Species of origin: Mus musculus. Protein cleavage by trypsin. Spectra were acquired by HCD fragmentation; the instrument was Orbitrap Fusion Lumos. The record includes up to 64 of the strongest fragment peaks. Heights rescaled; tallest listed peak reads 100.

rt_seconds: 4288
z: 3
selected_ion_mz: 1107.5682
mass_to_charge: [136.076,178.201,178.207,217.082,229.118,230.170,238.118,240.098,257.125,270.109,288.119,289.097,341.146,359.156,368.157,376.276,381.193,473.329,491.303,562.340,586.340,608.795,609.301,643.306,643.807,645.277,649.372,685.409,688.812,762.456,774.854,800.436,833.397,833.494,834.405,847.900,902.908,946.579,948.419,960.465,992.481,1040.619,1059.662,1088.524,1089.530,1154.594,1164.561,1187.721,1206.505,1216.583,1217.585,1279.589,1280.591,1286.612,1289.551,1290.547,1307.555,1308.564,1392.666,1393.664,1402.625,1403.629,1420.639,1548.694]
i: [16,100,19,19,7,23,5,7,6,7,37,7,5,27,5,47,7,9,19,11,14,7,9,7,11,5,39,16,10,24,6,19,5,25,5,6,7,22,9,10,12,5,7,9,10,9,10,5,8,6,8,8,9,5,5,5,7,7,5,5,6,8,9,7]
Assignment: SEAAVPPWVESHDEETIQQQILALSADK[+229.1629] 0.90
Mods: a TMT 6/10/11-plex tag on K28
Elemental formula: C143[13C]4H231N36[15N]O50
Calculated mass: 3319.6775 Da
Matched intensity: 41%
Bond coverage: 12 of 27
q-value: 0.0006
Protein match: Synapse-associated protein 1 (Syap1, Q9D5V6)
Residues: 134-161
Protein's organism: Mus musculus
Interpreted peaks:
217.082	b(2)
230.170	intact tag
270.109	b(3)-H2O
288.119	b(3)
341.146	b(4)-H2O
359.156	b(4)
376.276	y(1)
381.193	internal-PPW
491.303	y(2)
562.340	y(3)
609.301	internal-PPWVE
649.372	y(4)
762.456	y(5)
833.494	y(6)
946.579	y(7)
1059.662	y(8)
1187.721	y(9)